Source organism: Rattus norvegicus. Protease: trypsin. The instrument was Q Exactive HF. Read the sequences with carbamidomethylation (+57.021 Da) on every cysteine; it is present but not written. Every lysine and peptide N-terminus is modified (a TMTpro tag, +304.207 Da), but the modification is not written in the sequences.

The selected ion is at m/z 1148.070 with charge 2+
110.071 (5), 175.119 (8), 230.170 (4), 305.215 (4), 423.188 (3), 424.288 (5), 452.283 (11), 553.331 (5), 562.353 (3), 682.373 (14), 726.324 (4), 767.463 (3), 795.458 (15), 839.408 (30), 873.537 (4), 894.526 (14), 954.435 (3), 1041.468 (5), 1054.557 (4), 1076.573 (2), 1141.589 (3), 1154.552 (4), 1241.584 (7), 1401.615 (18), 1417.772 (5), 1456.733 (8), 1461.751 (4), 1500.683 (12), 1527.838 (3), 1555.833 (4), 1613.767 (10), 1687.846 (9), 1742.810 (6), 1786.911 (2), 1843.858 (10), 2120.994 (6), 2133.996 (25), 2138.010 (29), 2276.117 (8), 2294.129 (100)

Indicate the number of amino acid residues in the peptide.
16 residues.

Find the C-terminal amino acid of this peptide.
That is arginine (R).

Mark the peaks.
175.119	y1
305.215	whole tag
424.288	a1
452.283	b1
553.331	b2
682.373	b3
726.324	y5
767.463	a4
795.458	b4
839.408	y6
894.526	b5
954.435	y7
1041.468	y8
1054.557	b6
1141.589	b7
1154.552	y9
1241.584	y10
1401.615	y11
1456.733	b10
1500.683	y12
1613.767	y13
1742.810	y14
1843.858	y15

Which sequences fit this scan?
FTELVCSLSDIYQMER
Posterior probability: 0.99

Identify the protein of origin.
Protein-tyrosine kinase 2-beta (Ptk2b, P70600), residues 672 to 687.

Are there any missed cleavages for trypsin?
The peptide contains none.

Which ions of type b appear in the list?
b1, b2, b3, b4, b5, b6, b7 and b10.